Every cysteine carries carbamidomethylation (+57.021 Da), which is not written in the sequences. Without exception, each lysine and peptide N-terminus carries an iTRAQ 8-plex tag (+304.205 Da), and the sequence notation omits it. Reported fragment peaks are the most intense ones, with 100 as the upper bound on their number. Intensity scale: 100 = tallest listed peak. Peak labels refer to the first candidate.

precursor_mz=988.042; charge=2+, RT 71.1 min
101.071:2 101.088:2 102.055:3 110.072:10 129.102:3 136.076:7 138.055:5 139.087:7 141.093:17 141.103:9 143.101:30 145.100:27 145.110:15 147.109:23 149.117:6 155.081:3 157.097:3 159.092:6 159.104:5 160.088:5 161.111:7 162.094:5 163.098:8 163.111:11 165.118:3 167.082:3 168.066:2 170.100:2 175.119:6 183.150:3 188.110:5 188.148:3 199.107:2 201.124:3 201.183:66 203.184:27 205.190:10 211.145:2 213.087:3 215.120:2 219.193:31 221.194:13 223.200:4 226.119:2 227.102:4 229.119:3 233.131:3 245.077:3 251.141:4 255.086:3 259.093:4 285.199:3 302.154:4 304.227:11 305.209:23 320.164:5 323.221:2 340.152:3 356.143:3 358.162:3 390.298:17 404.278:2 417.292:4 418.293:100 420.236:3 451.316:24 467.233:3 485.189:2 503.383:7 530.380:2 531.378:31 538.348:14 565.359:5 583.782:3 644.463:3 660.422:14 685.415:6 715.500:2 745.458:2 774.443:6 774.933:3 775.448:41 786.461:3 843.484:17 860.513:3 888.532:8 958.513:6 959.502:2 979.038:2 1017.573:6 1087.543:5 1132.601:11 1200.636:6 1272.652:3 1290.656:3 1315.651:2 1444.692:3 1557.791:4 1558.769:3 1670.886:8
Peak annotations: 451.32 [y1] | 538.35 [y2] | 685.42 [y3] | 786.46 [y4] | 843.48 [y5] | 958.51 [y6] | 1087.54 [y7] | 1200.64 [y8] | 1315.65 [y9] | 1444.69 [y10] | 1557.79 [y11] | 418.29 [b1] | 531.38 [b2] | 660.42 [b3] | 775.45 [b4] | 888.53 [b5] | 1017.57 [b6] | 1132.60 [b7] | 1290.66 [b9] | 1272.65 [b9-H2O] | 390.30 [a1] | 503.38 [a2] | 979.04 [prec-H2O(2+)] | 340.15 [internal IED-H2O] | 358.16 [internal IED] | 102.06 [immonium E] | 305.21 [tag ion]
What it could be:
  LIEDIEDGTFSK (99%)
Modified residues: only the fixed ones | Formula: C74[13C]14H143N19[15N]2O29 | Calculated mass: 1974.0771 Da | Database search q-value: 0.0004 | From protein: Mimecan (OGN, P20774) | Protein positions: 154-165 | Specificity: one end was not made by the enzyme

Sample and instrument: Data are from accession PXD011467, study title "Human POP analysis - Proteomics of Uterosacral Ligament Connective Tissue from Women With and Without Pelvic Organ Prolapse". Sample organism: Homo sapiens. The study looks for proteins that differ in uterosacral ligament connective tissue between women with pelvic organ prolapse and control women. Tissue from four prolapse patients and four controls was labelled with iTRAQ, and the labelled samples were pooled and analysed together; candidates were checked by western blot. Sample details: material: uterosacral ligament connective tissue. Proteins were subjected to digestion with trypsin. Measurements were performed with Q Exactive as the instrument.